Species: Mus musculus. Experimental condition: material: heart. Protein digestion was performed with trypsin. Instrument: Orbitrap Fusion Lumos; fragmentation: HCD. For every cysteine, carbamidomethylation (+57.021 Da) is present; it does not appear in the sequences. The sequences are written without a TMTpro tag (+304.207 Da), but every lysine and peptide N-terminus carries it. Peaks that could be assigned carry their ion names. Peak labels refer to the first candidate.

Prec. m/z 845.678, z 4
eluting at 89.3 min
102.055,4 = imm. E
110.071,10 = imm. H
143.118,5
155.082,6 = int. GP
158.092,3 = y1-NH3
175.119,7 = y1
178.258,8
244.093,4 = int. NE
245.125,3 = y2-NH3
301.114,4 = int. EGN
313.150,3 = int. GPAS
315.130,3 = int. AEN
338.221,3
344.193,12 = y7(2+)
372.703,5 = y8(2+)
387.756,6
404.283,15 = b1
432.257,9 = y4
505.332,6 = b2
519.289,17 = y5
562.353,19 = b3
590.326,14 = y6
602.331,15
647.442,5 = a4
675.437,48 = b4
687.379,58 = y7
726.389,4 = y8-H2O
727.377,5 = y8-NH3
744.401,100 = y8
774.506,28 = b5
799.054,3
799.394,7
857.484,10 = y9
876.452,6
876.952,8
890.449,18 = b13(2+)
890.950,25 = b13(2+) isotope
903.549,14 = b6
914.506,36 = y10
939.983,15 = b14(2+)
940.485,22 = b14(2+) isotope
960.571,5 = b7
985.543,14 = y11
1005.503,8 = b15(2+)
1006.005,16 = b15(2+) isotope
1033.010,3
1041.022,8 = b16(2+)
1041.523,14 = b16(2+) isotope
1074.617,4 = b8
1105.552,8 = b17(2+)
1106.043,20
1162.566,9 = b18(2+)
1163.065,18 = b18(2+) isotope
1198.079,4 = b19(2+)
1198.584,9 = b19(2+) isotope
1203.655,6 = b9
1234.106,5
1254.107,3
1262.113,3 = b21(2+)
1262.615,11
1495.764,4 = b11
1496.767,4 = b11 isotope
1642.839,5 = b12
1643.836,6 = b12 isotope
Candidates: {"VTGLVEGNEYEFHVMAENAAGIGPASGISR": 0.99}
Mods: only the fixed ones
Explained intensity: 87%
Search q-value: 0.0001
Precursor neutral mass: 3378.683 Da